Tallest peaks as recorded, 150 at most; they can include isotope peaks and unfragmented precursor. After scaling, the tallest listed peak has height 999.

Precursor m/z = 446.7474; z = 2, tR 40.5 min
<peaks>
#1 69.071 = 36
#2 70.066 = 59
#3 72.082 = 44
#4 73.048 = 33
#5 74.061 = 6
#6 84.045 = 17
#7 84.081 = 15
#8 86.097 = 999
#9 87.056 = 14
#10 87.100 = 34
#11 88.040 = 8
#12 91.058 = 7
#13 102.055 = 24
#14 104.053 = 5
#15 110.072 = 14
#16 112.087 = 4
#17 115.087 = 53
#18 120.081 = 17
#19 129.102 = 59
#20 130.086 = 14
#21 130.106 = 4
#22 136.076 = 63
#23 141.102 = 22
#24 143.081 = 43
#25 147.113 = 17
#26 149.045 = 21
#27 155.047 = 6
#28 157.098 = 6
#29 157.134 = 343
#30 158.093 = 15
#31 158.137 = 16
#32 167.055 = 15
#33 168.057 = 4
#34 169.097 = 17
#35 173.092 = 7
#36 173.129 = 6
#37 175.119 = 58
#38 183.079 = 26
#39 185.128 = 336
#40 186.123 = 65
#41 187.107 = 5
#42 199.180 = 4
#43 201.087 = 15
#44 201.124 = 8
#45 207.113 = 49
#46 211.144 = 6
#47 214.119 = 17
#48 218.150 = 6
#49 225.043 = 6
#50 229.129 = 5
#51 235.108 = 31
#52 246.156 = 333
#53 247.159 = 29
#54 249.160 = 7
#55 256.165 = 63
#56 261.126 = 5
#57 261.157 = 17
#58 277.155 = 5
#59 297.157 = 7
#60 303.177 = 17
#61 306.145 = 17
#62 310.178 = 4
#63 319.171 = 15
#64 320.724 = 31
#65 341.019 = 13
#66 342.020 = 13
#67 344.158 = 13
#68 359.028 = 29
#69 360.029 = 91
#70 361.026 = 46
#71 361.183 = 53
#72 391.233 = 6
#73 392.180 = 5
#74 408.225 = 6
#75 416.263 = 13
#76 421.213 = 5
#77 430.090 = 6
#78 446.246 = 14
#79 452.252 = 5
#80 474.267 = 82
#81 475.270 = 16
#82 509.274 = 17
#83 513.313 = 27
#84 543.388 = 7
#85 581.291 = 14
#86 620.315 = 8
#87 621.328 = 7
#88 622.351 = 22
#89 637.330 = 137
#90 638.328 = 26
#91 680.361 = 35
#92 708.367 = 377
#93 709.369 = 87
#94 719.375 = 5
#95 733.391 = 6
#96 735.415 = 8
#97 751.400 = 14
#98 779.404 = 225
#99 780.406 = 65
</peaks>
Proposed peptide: LAAQTFNK
Certainty: very high
Mods: none
Backbone bonds with an ion: 7 of 7
Protein: Mercuric reductase (merA, A0A3G8MCX3)
Protein positions: 541-548
Residues whose order the peaks leave open: none
What each peak is: y1 at 147.113 | y2 at 261.157 | y3 at 408.225 | y4 at 509.274 | y5 at 637.330 | y5++ at 319.171 | y6 at 708.367 | y7 at 779.404 | b2 at 185.128 | b3 at 256.165 | y1-H2O at 129.102 | y1-NH3 at 130.086 | a2 at 157.134 | AA-CO internal at 115.087 | AA internal at 143.081 | imm(T) at 74.061 | imm(Q-NH3) at 84.045 | imm(K-NH3) at 84.081 | imm(L/I) at 86.097 | imm(N) at 87.056 | imm(F) at 120.081 | imm(L/I) M+1 at 87.100 | y1-H2O M+1 at 130.106 | a2 M+1 at 158.137 | y5 M+1 at 638.328 | y6 M+1 at 709.369 | y7 M+1 at 780.406

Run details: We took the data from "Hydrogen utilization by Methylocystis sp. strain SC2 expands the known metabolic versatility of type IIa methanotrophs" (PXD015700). The sample was prepared from Methylocystis hydrogenophila. Conditions of this sample: strain: SC2; material: cells. The proteins had been digested by trypsin. Acquisition instrument: Q Exactive.